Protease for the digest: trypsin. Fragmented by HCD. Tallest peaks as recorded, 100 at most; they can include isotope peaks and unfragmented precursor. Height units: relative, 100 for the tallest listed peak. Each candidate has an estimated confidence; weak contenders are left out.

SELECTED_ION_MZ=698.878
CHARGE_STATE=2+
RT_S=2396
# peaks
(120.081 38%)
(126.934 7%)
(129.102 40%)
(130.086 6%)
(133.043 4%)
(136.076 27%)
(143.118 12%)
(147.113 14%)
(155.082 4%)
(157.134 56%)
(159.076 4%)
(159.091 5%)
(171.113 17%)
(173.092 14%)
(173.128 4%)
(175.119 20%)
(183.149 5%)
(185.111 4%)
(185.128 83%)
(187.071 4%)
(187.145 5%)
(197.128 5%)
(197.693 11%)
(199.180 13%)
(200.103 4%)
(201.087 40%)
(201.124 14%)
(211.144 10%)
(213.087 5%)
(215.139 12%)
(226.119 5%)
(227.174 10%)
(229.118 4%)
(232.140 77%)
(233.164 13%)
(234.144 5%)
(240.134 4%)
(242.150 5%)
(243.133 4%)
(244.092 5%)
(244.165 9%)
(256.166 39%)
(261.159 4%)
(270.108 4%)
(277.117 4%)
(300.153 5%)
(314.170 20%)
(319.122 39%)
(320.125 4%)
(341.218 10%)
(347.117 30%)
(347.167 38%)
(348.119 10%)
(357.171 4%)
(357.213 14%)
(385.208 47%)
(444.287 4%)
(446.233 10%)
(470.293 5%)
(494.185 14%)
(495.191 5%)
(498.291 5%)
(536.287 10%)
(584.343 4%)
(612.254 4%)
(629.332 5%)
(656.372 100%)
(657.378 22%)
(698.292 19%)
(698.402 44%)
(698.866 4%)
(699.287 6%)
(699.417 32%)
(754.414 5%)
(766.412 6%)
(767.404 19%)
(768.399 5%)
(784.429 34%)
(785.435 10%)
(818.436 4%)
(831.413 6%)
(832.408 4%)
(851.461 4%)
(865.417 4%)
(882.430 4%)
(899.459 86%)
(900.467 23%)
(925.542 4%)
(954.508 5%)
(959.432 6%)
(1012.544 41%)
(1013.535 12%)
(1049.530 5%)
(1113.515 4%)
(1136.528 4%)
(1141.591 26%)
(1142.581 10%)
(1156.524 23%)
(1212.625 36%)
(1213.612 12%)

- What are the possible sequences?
  - ALAEIDQPLVN(deam)GR, probability 99%

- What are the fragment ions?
  a2: 157.134
int(AE-CO): 173.092
y1: 175.119
int(PL-CO): 183.149
b2: 185.128
int(AE): 201.087
int(ID-CO): 201.124
int(PL): 211.144
int(EI-CO): 215.139
int(QP): 226.119
int(ID): 229.118
y2: 232.140
int(EI): 243.133
int(DQ): 244.092
b3: 256.166
int(LAE): 314.170
y3: 347.167
a4: 357.213
b4: 385.208
y4: 446.233
b5: 498.291
y6: 656.372
y6 M+1: 657.378
y7-NH3: 767.404
y7: 784.429
y7 M+1: 785.435
y8-NH3: 882.430
y8: 899.459
y8 M+1: 900.467
y9: 1012.544
y10: 1141.591
y11: 1212.625

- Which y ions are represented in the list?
  y1, y2, y3, y4, y6, y7, y8, y9, y10 and y11.

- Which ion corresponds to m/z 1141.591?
  m/z: 1141.591 | Ion: y10 | Description: the last 10 residues (EIDQPLVNGR), charge 1+

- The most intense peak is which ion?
  You are looking at y6 at m/z 656.372, which corresponds to the last 6 residues (PLVNGR), charge 1+.

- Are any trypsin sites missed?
  None present.